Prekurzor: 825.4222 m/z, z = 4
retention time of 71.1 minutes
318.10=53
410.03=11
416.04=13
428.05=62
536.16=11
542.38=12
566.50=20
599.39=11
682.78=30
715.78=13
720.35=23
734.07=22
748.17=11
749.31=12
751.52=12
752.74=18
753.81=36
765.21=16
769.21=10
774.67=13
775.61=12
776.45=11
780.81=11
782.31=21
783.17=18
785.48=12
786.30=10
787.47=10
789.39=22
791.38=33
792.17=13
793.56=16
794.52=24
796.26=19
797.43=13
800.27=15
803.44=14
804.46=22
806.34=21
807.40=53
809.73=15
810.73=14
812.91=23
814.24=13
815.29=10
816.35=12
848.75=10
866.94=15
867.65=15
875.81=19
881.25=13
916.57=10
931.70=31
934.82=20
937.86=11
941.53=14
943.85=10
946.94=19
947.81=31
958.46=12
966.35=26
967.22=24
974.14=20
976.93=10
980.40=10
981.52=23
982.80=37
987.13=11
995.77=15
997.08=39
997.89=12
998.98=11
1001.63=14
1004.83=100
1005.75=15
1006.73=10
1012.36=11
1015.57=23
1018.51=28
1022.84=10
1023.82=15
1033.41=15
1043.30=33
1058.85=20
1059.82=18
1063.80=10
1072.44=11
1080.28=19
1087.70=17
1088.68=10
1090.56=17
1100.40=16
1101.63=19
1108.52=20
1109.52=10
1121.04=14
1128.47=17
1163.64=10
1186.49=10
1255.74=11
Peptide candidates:
1) ATNPEQLFAAGYAAC[Carbamidomethyl]FDSALQLVARTERVK isolated at M+1	very low, 35%
Labelled peaks: 866.94 (y15++); 946.94 (y16++); 982.80 (y17++); 1004.83 (y27+++); 1100.40 (b11); 1163.64 (y21++); 1255.74 (b24++)

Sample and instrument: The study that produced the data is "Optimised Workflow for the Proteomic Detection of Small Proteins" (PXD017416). The biological material was derived from Bacillus subtilis subsp. subtilis str. 168. Sample conditions: strain: 168 trp+; material: cells (intracellular proteins); extract: Lys-C digest; method: LTQ Orbitrap Elite, CID. The fragments were produced by CID. Fragment masses are of low resolution, good to about 0.5 m/z.